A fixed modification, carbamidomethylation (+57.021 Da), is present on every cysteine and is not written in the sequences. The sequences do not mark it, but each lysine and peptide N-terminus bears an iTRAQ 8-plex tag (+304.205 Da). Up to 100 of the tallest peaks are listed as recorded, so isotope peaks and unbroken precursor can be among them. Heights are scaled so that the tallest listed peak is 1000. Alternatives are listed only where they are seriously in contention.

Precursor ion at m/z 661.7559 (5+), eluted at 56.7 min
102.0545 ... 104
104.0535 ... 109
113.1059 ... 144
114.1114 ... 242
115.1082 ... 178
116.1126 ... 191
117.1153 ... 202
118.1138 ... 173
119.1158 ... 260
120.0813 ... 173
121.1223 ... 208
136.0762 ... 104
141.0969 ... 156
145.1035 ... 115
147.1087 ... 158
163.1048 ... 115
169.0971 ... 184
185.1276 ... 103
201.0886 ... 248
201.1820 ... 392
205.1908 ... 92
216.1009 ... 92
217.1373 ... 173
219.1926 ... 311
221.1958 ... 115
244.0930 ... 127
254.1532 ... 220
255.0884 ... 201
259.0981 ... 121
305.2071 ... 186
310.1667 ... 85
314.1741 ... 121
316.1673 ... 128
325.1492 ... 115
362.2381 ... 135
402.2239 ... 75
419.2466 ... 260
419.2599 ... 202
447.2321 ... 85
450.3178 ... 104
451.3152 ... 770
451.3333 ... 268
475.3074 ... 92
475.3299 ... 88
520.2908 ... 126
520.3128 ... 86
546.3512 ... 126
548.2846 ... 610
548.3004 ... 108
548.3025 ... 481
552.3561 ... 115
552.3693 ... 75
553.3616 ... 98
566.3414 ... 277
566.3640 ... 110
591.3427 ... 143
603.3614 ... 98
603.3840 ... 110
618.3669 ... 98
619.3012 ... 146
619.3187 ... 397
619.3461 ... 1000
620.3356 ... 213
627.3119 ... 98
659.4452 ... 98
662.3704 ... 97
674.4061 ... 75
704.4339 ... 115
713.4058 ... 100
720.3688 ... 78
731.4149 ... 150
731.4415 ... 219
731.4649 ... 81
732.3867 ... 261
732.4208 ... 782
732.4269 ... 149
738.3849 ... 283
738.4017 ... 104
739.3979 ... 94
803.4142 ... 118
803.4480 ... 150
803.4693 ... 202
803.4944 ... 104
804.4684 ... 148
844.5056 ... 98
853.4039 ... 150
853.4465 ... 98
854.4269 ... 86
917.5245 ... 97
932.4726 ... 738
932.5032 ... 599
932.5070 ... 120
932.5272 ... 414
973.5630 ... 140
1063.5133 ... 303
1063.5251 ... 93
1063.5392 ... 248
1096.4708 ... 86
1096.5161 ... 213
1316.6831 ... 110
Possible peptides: {"GLAGAGLEVVQYGLASTPAMFNSTLTK": "90%"}
Modified residues: only the fixed ones
Precursor error: -17.1 ppm
Matched intensity: 19%
Bonds covered: 9 of 26
Neutral mass: 3303.743 Da
Peak labels: immonium E 102.0545 | immonium M 104.0535 | reporter ion 113.1059 | reporter ion 114.1114 | reporter ion 115.1082 | reporter ion 116.1126 | reporter ion 117.1153 | reporter ion 118.1138 | reporter ion 119.1158 | reporter ion 121.1223 | immonium Y 136.0762 | b1+ 362.2381 | y1+ 451.3152 | b3+ 546.3512 | y2+ 552.3693 | b4+ 603.3840 | b5+ 674.4061 | b6+ 731.4415 | b7+ 844.5056 | b8+ 973.5630

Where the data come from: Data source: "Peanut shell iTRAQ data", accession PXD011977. Material from Arachis hypogaea was analysed. Experimental condition: run type: fraction series; material: shell; extract: high-pH reversed-phase peptide fraction; itraq channels: mixed treatment conditions. Proteolysis: trypsin. Tandem mass spectra were obtained on TripleTOF 5600.